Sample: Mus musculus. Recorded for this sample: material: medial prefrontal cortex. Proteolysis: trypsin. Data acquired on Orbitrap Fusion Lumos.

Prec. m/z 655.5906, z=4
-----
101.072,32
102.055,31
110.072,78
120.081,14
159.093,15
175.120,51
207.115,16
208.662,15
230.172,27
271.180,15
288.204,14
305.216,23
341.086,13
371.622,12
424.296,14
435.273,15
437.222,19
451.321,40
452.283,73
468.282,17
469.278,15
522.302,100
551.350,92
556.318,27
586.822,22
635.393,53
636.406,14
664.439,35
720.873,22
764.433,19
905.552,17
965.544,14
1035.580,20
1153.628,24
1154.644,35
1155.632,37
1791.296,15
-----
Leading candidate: [TMTpro]-FVLQDGAHHMVDSNEISFIR
P(correct): 99%
Chemical formula: C110[13C]7H180N30[15N]2O34S
Precursor error: +3.7 ppm
Matched intensity: 73%
Backbone bonds with an ion: 12 of 19
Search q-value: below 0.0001
Taxon: Mus musculus
Labelled peaks:
m/z 101.072: imm(Q)
m/z 102.055: imm(E)
m/z 110.072: imm(H)
m/z 120.081: imm(F)
m/z 175.120: y1
m/z 271.180: y2-NH3
m/z 288.204: y2
m/z 305.216: cleaved tag
m/z 424.296: a1
m/z 435.273: y3
m/z 452.283: b1
m/z 522.302: y4
m/z 551.350: b2
m/z 586.822: b8++
m/z 635.393: y5
m/z 664.439: b3
m/z 720.873: b10++
m/z 764.433: y6
m/z 1035.580: b7
m/z 1154.644: b8-H2O
m/z 1155.632: b8-NH3